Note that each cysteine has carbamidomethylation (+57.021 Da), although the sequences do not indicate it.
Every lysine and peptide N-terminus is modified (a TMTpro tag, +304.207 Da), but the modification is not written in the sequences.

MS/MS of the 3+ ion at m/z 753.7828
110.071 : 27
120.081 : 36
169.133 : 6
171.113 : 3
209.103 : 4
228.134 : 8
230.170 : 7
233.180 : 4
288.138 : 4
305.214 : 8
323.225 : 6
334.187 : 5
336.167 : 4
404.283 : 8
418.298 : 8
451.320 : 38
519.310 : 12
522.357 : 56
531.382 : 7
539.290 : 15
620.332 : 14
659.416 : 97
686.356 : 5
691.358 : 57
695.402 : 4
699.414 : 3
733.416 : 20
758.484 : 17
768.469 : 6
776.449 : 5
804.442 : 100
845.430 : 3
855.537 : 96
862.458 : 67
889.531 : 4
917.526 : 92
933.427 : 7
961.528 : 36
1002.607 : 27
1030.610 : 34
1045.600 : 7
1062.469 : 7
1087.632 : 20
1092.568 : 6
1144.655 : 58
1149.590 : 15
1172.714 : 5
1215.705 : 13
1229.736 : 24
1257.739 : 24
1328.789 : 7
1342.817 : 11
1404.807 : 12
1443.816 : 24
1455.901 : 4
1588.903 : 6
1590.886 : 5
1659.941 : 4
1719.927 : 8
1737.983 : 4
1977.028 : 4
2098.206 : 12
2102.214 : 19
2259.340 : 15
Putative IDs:
- VDGDIILGGLFPVHAK (99%)
Formula: C93[13C]14H173N21[15N]4O27 | Monoisotopic mass: 2258.3284 Da | Precursor error: -0.8 ppm | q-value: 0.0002 | Precursor neutral mass: 2258.327 Da | Order not shown by the fragments: G3-D4
Annotated peaks: 451.320 y1+; 522.357 y2+; 659.416 y3+; 758.484 y4+; 855.537 y5+; 1002.607 y6+; 1172.714 y8+; 1229.736 y9+; 1342.817 y10+; 1455.901 y11+; 404.283 b1+; 519.310 b2+; 691.358 b4+; 804.442 b5+; 917.526 b6+; 1030.610 b7+; 1087.632 b8+; 1144.655 b9+; 1257.739 b10+; 1404.807 b11+; 1737.983 b14+; 776.449 a5+; 889.531 a6+; 2259.340 prec+; 171.113 internal LG; 209.103 internal HA; 228.134 internal LGG; 334.187 internal PVH; 110.071 Imm-H; 120.081 Imm-F; 305.214 cleaved tag

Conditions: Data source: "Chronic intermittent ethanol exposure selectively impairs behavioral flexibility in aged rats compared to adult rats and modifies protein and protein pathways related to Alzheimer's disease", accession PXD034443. This sample is of Rattus norvegicus origin. The sample: material: hippocampus; time: aged (70 weeks old at start); tmt mix: ethanol gavage and water gavage rats; fraction: 14. Digestion protease: trypsin. Instrument used: Q Exactive HF.